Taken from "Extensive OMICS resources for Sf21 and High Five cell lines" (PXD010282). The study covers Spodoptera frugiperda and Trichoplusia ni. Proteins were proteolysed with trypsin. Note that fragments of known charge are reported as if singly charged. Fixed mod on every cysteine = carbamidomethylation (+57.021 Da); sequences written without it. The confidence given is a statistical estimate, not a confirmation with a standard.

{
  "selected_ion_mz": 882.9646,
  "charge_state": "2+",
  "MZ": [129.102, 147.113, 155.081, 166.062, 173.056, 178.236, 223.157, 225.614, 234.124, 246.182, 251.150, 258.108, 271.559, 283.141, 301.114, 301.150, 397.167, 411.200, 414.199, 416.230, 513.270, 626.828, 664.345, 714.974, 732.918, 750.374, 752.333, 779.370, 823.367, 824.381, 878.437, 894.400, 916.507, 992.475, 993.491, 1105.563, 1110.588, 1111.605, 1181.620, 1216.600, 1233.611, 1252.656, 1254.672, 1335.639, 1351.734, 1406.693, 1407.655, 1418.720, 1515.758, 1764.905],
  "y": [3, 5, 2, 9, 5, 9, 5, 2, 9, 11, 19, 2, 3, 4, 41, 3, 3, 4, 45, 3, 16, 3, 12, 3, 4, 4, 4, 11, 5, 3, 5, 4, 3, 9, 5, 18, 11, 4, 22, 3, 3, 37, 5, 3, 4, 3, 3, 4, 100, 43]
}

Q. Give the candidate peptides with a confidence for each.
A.
1) [+43.0058]-EQLVAAGHEQTQAIVK (90%)

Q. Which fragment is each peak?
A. 147.113 is y1 | 246.182 is y2 | 916.507 is y8 | 1110.588 is y10 | 1181.620 is y11 | 1252.656 is y12 | 626.828 is y12++ | 1351.734 is y13 | 732.918 is y14++ | 173.056 is b1 | 301.114 is b2 | 414.199 is b3 | 513.270 is b4 | 1335.639 is b12 | 1406.693 is b13 | 129.102 is y1-H2O | 397.167 is b3-NH3 | 283.141 is int. TQA-H2O | 301.150 is int. TQA

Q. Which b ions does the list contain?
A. b1, b2, b3, b4, b12 and b13.